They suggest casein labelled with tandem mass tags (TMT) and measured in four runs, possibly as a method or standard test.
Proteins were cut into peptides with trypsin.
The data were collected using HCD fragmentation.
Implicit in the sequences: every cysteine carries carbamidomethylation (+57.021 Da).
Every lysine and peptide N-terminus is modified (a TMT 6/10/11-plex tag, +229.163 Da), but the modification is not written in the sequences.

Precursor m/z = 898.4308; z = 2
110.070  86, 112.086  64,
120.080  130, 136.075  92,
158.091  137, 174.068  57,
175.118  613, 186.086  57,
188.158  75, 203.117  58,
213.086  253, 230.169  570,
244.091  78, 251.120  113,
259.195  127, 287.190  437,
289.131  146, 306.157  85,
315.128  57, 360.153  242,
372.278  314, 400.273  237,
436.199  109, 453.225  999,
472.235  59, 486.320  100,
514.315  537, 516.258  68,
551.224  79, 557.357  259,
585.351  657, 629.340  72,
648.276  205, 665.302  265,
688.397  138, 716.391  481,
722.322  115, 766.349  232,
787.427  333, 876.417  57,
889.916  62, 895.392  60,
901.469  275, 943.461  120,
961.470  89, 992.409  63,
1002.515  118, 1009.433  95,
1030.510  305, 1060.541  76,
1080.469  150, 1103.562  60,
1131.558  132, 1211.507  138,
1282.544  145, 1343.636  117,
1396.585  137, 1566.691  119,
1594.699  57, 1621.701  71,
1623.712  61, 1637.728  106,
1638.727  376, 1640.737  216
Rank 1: GLNAMANETPDFMR, secure
Modified residues: only the fixed ones
Formula: C73[13C]4H123N20[15N]O24S2
Error: -7.0 ppm
Intensity explained: 82%
Cleavages seen: 12 of 13
Order taken from the database: P10-D11
Peak assignments:
110.070  86 ?, 112.086  64 Imm-R-NH3,
120.080  130 Imm-F, 136.075  92 ?,
158.091  137 y1-NH3+, 174.068  57 ?,
175.118  613 y1+, 186.086  57 int. NA,
188.158  75 ?, 203.117  58 ?,
213.086  253 int. PD, 230.169  570 cleaved tag,
244.091  78 int. NE, 251.120  113 ?,
259.195  127 a1+, 287.190  437 b1+,
289.131  146 y2-NH3+, 306.157  85 y2+,
315.128  57 int. ANE, 360.153  242 int. PDF,
372.278  314 a2+, 400.273  237 b2+,
436.199  109 y3-NH3+, 453.225  999 y3+,
472.235  59 ?, 486.320  100 a3+,
514.315  537 b3+, 516.258  68 ?,
551.224  79 y4-NH3+, 557.357  259 a4+,
585.351  657 b4+, 629.340  72 ?,
648.276  205 y5-NH3+, 665.302  265 y5+,
688.397  138 a5+, 716.391  481 b5+,
722.322  115 ?, 766.349  232 y6+,
787.427  333 b6+, 876.417  57 ?,
889.916  62 precursor-NH3++, 895.392  60 y7+,
901.469  275 b7+, 943.461  120 ?,
961.470  89 ?, 992.409  63 y8-NH3+,
1002.515  118 a8+, 1009.433  95 y8+,
1030.510  305 b8+, 1060.541  76 ?,
1080.469  150 y9+, 1103.562  60 a9+,
1131.558  132 b9+, 1211.507  138 y10+,
1282.544  145 y11+, 1343.636  117 b11+,
1396.585  137 y12+, 1566.691  119 ?,
1594.699  57 ?, 1621.701  71 ?,
1623.712  61 ?, 1637.728  106 ?,
1638.727  376 ?, 1640.737  216 ?